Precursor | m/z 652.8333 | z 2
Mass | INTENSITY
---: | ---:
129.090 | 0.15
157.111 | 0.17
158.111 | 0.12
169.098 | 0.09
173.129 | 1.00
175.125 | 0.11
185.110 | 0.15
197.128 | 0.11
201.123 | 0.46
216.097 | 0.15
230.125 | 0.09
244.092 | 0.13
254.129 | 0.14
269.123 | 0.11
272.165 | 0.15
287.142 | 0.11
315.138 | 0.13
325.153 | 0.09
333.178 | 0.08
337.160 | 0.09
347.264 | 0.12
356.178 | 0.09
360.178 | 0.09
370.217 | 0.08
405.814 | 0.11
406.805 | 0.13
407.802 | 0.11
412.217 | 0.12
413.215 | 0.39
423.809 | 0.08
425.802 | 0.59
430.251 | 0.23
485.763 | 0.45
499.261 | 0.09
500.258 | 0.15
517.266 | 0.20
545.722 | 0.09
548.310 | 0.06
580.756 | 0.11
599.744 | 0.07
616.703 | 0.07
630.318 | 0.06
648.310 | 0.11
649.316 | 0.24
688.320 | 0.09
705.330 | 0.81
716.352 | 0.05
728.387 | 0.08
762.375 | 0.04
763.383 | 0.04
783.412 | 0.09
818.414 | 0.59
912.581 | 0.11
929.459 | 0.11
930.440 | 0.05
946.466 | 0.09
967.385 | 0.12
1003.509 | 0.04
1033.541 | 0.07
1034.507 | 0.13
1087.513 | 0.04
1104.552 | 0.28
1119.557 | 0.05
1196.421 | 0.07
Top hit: SIASQIGMSPSAR, 99%
Mods: none | Molecular formula: C53H93N17O19S | Calculated mass: 1303.6554 Da | Precursor error: -2.6 ppm | Explained intensity: 44% | Protein: SAM-dependent methyltransferases (Cgl1115, Q8NRD7) | Location: 244-256 | Measured neutral mass: 1303.652 Da | Order taken from the database: S1-I2, S9-R13
Fragment assignments: 173.129 a2 | 201.123 b2 | 216.097 internal SQ | 272.165 b3 | 413.215 y4-NH3 | 499.261 y5-H2O | 517.266 y5 | 648.310 y6 | 688.320 y7-NH3 | 705.330 y7 | 818.414 y8 | 929.459 y9-NH3 | 946.466 y9 | 1087.513 y11-NH3 | 1104.552 y11

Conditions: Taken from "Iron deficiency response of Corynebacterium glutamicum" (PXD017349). The specimen is from Corynebacterium glutamicum ATCC 13032. Sample details: strain: ATCC 13032; genotype: wild type; material: cells; medium: glucose minimal medium; time: late exponential phase; treatment: regular iron; dose: 36 µM iron. Digestion: trypsin. Analysis was carried out on TripleTOF 6600.